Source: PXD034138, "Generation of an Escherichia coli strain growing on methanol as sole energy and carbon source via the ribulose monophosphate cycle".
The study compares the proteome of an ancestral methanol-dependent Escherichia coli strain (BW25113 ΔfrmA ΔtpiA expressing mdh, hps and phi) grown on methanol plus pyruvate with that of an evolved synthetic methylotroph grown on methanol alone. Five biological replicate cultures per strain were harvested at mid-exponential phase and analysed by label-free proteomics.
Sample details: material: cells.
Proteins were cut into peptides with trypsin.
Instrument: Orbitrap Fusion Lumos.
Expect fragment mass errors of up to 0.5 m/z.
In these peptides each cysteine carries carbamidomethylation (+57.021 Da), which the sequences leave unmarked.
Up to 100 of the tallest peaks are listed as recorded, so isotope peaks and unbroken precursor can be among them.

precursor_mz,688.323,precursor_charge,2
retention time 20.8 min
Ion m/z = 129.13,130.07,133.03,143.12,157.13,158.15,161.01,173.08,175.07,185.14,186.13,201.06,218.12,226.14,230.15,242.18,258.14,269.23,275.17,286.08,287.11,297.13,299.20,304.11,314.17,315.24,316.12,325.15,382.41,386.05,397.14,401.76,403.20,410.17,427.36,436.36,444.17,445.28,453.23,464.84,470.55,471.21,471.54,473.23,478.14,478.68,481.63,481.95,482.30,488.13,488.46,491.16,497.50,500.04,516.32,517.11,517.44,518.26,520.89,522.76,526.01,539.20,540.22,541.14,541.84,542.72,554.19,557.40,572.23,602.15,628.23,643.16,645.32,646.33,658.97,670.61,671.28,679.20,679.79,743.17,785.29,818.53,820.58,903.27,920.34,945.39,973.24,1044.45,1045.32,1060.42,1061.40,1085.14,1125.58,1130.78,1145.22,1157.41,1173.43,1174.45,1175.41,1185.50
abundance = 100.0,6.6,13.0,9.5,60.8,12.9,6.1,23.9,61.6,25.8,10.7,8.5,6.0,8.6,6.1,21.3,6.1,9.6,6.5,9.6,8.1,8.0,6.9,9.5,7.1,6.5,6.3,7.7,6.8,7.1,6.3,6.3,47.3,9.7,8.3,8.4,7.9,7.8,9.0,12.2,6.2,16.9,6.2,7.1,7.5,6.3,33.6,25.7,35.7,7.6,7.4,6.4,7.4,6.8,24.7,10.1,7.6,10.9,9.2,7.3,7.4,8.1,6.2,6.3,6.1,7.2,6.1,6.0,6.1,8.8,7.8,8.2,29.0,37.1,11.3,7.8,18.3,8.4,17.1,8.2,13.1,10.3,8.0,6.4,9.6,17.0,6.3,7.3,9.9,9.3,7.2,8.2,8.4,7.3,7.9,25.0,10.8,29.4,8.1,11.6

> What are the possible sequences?
ALNDCRENVER
How sure: 0.99

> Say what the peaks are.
{"175.07": "y1", "304.11": "y2", "403.20": "y3", "646.33": "y5", "401.76": "y6²⁺", "481.63": "y7²⁺", "539.20": "y8²⁺", "185.14": "b2", "299.20": "b3", "973.24": "b8", "286.08": "y2-H2O", "628.23": "y5-H2O", "785.29": "y6-NH3", "1060.42": "y8-NH3", "1174.45": "y9-NH3", "397.14": "b4-NH3", "157.13": "a2", "1044.45": "a9", "945.39": "y7-NH3 or a8", "1173.43": "y9-H2O or a10", "679.20": "p-H2O²⁺", "1061.40": "y8-NH3 13C", "1175.41": "y9-NH3 13C"}

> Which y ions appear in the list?
y1, y2, y3, y5, y6, y7 and y8.

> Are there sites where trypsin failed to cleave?
1, on the C-terminal side of R6.

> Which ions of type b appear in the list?
b2, b3 and b8.

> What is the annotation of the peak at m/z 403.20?
The ion y3 gives the peak at m/z 403.20; it corresponds to the last 3 residues (VER), charge 1+.